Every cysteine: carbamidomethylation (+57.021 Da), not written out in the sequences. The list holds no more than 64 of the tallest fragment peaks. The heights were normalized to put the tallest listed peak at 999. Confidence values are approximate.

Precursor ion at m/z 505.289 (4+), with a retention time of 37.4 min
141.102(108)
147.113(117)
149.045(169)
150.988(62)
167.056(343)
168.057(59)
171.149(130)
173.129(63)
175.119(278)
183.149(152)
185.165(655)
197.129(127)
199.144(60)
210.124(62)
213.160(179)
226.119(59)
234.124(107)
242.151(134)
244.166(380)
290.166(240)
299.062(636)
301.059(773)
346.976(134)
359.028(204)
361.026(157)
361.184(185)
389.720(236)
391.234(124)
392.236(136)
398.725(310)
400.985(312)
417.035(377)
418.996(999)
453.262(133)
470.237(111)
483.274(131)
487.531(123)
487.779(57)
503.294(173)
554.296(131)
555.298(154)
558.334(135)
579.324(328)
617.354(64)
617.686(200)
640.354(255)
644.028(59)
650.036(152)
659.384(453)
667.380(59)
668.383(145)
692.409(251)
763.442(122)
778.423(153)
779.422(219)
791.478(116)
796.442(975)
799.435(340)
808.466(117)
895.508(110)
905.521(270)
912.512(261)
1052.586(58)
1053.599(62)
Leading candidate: APIRPDIVNFVHTNLRK(+27.99) [very low]; else APIRPDIVNFVHT(+27.99)NLRK [very low]
Measured neutral mass: 2017.127 Da
Matched peaks for the first candidate:
796.442 y6
659.384 y5
579.324 int(PIRPD)
398.725 y6 2+
692.409 int(PIRPDI)
389.720 y6-H2O 2+
779.422 y6-NH3
361.184 int(VNF)
778.423 y6-H2O
558.334 y4
487.531 y16 4+
763.442 b7
895.508 y7
141.102 a2
617.354 y15 3+
487.779 y16 4+ iso1

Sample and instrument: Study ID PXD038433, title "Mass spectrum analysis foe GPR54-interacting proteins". The sample analysed here came from Mus musculus. The study asks how the GPCR Gpr54, activated by kisspeptin-10 (Kp-10), controls Src kinase activity in osteoclasts. Gpr54 was immunoprecipitated from RAW264.7 macrophage lysates with or without 20 minutes of Kp-10 treatment, and co-precipitated proteins, especially phosphatases, were identified by label-free mass spectrometry. Enzymatic digestion was performed using trypsin. Acquired on Q Exactive with HCD.